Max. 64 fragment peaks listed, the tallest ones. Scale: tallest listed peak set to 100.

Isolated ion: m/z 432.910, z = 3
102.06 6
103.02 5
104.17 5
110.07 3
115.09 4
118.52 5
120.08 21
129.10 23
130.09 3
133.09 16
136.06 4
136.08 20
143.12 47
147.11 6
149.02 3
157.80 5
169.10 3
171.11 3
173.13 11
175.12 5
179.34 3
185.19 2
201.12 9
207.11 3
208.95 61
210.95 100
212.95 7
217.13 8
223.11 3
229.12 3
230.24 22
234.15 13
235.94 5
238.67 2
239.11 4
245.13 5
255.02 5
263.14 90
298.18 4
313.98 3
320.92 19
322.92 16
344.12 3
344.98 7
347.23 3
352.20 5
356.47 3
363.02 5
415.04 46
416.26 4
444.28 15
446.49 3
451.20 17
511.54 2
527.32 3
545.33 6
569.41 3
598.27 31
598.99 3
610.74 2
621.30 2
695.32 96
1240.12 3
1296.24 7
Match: THLGETLTPLSK 0.90
Mods: none
Calculated mass: 1295.7085 Da
Share of listed intensity explained: 11%
Backbone bonds with an ion: 7 of 11
Interpreted peaks:
102.06 6 imm E
103.02 5 ?
104.17 5 ?
110.07 3 imm H
115.09 4 ?
118.52 5 ?
120.08 21 ?
129.10 23 y1-H2O
130.09 3 y1-NH3
133.09 16 ?
136.06 4 ?
136.08 20 ?
143.12 47 ?
147.11 6 y1
149.02 3 ?
157.80 5 ?
169.10 3 ?
171.11 3 ?
173.13 11 ?
175.12 5 ?
179.34 3 ?
185.19 2 ?
201.12 9 ?
207.11 3 ?
208.95 61 ?
210.95 100 ?
212.95 7 ?
217.13 8 ?
223.11 3 ?
229.12 3 ?
230.24 22 ?
234.15 13 y2
235.94 5 ?
238.67 2 ?
239.11 4 b2
245.13 5 ?
255.02 5 ?
263.14 90 ?
298.18 4 ?
313.98 3 ?
320.92 19 ?
322.92 16 ?
344.12 3 ?
344.98 7 ?
347.23 3 y3
352.20 5 b3
356.47 3 ?
363.02 5 ?
415.04 46 ?
416.26 4 ?
444.28 15 y4
446.49 3 ?
451.20 17 ?
511.54 2 ?
527.32 3 y5-H2O
545.33 6 y5
569.41 3 ?
598.27 31 ?
598.99 3 ?
610.74 2 ?
621.30 2 b6-H2O
695.32 96 ?
1240.12 3 ?
1296.24 7 ?

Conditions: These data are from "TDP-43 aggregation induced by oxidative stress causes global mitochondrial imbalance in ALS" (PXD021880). Sample origin: Mus musculus. The proteins underwent trypsin digestion. MS used: Q Exactive HF. Fragment m/z values are singly charged equivalents where a charge could be assigned, and as recorded otherwise.